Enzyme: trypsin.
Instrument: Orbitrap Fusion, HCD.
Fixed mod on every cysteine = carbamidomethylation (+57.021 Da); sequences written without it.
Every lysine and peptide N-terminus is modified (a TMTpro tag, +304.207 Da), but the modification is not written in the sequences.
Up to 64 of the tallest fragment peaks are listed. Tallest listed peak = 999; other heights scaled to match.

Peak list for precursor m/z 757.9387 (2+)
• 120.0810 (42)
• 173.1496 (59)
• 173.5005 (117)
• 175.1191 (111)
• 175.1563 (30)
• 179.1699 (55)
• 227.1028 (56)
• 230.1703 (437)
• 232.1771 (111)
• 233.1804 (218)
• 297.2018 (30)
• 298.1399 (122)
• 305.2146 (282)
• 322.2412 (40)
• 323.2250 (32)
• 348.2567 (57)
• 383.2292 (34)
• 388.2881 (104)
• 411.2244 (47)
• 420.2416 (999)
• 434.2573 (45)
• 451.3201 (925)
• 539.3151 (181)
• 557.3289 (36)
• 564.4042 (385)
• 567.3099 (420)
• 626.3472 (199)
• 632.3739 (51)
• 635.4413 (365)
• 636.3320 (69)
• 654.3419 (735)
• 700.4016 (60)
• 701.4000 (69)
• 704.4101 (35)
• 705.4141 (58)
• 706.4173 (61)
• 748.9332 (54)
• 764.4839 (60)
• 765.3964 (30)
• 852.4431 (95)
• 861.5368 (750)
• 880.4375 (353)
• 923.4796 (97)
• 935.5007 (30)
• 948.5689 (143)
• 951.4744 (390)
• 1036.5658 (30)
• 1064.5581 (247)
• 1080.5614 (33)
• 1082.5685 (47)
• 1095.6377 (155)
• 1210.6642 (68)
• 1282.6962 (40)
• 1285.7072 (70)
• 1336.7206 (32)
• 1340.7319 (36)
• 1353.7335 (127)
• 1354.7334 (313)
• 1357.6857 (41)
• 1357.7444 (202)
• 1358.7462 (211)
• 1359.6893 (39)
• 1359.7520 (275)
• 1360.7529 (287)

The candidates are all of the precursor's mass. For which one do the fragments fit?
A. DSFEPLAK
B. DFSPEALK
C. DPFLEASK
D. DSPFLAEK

Chosen: B (DFSPEALK). b and y ions matched: 8 for A, 13 for B, 4 for C and 6 for D.

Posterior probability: 0.99
Ions assigned:
y(1): 451.3201
y(2): 564.4042
y(3): 635.4413
y(4): 764.4839
y(5): 861.5368
y(6): 948.5689
y(7): 1095.6377
b(1): 420.2416
b(2): 567.3099
b(3): 654.3419
b(5): 880.4375
b(6): 951.4744
b(7): 1064.5581
b(3)-H2O: 636.3320
a(2): 539.3151
a(3): 626.3472
a(5): 852.4431
a(6): 923.4796
a(7): 1036.5658
precursor-H2O(2+): 748.9332
PE internal: 227.1028
PEA internal: 298.1399
PEAL internal: 411.2244
imm F: 120.0810
tag ion: 305.2146